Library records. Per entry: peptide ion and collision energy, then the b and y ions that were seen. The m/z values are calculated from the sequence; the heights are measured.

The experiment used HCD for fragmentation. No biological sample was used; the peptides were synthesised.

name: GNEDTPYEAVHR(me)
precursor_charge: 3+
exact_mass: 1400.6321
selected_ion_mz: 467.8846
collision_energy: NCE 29
masses: [885.458,788.405,625.342,615.791,551.270,496.299,493.756,443.233,425.262,394.706,326.194,301.114,189.135,172.072]
heights: [24,26,40,7,7,27,33,100,17,14,19,2,12,15]
annotation: ["y7","y6","y5","y10²⁺","y9²⁺","y4","y8²⁺","y7²⁺","y3","y6²⁺","y2","b3","y1","b2"]

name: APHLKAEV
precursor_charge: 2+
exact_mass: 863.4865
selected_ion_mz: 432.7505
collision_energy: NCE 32
masses: [793.457,747.415,696.404,618.372,559.345,547.335,446.261,419.240,397.232,374.211,348.706,318.166,306.156,280.176,247.129,169.097,118.086]
heights: [3,6,42,4,37,6,32,10,58,11,100,2,16,3,2,20,24]
annotation: ["y7","b7","y6","b6","y5","b5","y4","b4","y7²⁺","b7²⁺","y6²⁺","y3","b3","y5²⁺","y2","b2","y1"]

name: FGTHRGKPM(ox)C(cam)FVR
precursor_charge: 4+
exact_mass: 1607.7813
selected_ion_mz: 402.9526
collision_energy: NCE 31
masses: [825.375,728.322,652.329,594.774,583.800,581.286,505.749,487.912,477.238,468.904,435.222,421.256,413.191,389.536,274.187,205.097,175.119]
heights: [3,2,4,2,2,13,2,100,1,13,8,6,13,1,4,3,8]
annotation: ["y6","y5","y10²⁺","b10²⁺","y9²⁺","y4","y8²⁺","y12³⁺","y7²⁺","y11³⁺","y10³⁺","y3","y6²⁺","y9³⁺","y2","b2","y1"]

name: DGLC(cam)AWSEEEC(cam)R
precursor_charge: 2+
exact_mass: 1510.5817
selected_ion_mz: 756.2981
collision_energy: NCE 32
masses: [1226.457,1066.426,1048.404,995.389,809.309,790.319,722.277,703.287,613.732,593.235,517.208,464.192,446.170,335.150,286.140,175.119,173.056]
heights: [34,65,2,91,100,1,20,4,3,20,10,13,8,19,24,15,5]
annotation: ["y9","y8","b9","y7","y6","b7","y5","b6","y9²⁺","y4","b5","y3","b4","y2","b3","y1","b2"]

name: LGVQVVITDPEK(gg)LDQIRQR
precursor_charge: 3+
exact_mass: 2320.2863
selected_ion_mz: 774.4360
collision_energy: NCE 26
masses: [1104.608,1026.563,962.534,925.535,913.000,863.466,806.924,756.400,709.461,700.421,698.886,596.377,497.308,398.240,270.181,171.113]
heights: [2,20,58,1,100,56,32,11,3,3,34,8,14,13,4,1]
annotation: ["y18²⁺","y16²⁺","y15²⁺","b9","y14²⁺","y13²⁺","y12²⁺","y11²⁺","b7","y5","y10²⁺","b6","b5","b4","b3","b2"]

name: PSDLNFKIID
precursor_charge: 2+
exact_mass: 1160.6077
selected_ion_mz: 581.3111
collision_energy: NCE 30
masses: [1064.562,977.530,915.493,862.503,802.409,749.419,674.314,635.376,527.246,514.792,488.308,458.250,413.203,401.708,300.119,247.129,185.092,134.045]
heights: [34,24,66,13,56,18,47,15,25,40,15,100,20,21,56,70,37,24]
annotation: ["y9","y8","b8","y7","b7","y6","b6","y5","b5","b9²⁺","y4","b8²⁺","b4","b7²⁺","b3","y2","b2","y1"]

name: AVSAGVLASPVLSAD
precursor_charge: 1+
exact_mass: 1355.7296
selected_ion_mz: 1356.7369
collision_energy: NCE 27
masses: [1223.699,1186.631,1152.662,1099.599,1065.630,1028.562,971.541,952.546,872.472,853.478,759.388,756.425,688.351,669.393,601.319,598.356,485.272,405.198,386.203]
heights: [5,6,10,3,21,6,2,22,15,5,14,60,50,39,100,30,20,8,7]
annotation: ["b14","y13","b13","y12","b12","y11","y10","b11","y9","b10","y8","b9","y7","b8","y6","b7","b6","y4","b5"]

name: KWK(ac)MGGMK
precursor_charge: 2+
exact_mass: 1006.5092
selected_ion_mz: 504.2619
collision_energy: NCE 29
masses: [879.422,861.411,730.370,693.342,616.328,523.237,485.287,440.214,392.196,335.175,315.182,278.153,147.113]
heights: [100,19,18,60,4,33,8,11,14,4,4,5,55]
annotation: ["y7","b7","b6","y6","b4","y5","b3","y7²⁺","y4","y3","b2","y2","y1"]

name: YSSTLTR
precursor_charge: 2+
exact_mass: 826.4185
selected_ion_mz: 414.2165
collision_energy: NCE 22
masses: [664.362,577.330,490.298,389.251,289.169,276.167,251.103,175.119]
heights: [65,100,17,11,3,7,38,3]
annotation: ["y6","y5","y4","y3","y5²⁺","y2","b2","y1"]

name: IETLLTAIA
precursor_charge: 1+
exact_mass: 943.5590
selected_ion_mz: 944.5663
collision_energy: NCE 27
masses: [855.519,742.435,671.397,570.350,488.308,457.266,344.182,243.134,203.139]
heights: [36,100,22,39,7,68,53,12,5]
annotation: ["b8","b7","b6","b5","y5","b4","b3","b2","y2"]

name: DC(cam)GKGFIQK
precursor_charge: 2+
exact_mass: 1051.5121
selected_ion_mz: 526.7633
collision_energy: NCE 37
masses: [937.492,906.414,777.462,720.440,665.271,592.345,535.324,518.203,469.250,461.181,389.681,389.235,388.255,333.086,276.065,275.171,147.113]
heights: [6,5,91,21,97,77,12,20,64,12,3,11,27,20,64,48,100]
annotation: ["y8","b8","y7","y6","b6","y5","y4","b5","y8²⁺","b4","b7²⁺","y7²⁺","y3","b3","b2","y2","y1"]

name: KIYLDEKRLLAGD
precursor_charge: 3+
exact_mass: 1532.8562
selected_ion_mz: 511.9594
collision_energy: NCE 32
masses: [1129.621,1016.537,901.510,772.468,703.388,700.917,672.406,646.846,644.373,636.887,633.361,580.345,565.314,523.803,508.772,451.259,405.250,386.737,375.187,262.103,242.186,191.066,134.045]
heights: [10,20,10,9,65,12,17,100,18,21,20,12,25,6,14,60,5,10,2,18,8,60,83]
annotation: ["y10","y9","y8","y7","y12²⁺","b12²⁺","b11²⁺","y11²⁺","y6","b10²⁺","b5","b9²⁺","y10²⁺","b8²⁺","y9²⁺","y8²⁺","b3","y7²⁺","y4","y3","b2","y2","y1"]

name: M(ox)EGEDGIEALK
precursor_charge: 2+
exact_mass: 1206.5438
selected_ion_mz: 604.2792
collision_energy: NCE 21
masses: [1061.446,1060.516,931.473,877.324,874.452,748.282,745.409,635.198,630.382,578.176,573.361,463.149,460.277,334.107,331.234,277.085,260.197,147.113]
heights: [12,11,100,7,15,7,34,2,35,17,4,21,22,10,17,66,14,22]
annotation: ["b10","y10","y9","b8","y8","b7","y7","b6","y6","b5","y5","b4","y4","b3","y3","b2","y2","y1"]

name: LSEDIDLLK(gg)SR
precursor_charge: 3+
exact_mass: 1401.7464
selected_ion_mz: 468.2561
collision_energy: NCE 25
masses: [1073.595,958.568,899.472,845.484,786.388,730.457,673.304,645.338,617.373,601.822,558.277,537.301,504.289,479.788,445.193,423.246,365.732,330.166,309.190,262.151,252.648,201.123,175.119]
heights: [7,5,1,33,14,19,37,38,65,11,7,7,100,5,15,3,11,2,15,35,5,23,5]
annotation: ["y8","y7","b8","y6","b7","y5","b6","y10²⁺","y4","y9²⁺","b5","y8²⁺","y3","y7²⁺","b4","y6²⁺","y5²⁺","b3","y4²⁺","y2","y3²⁺","b2","y1"]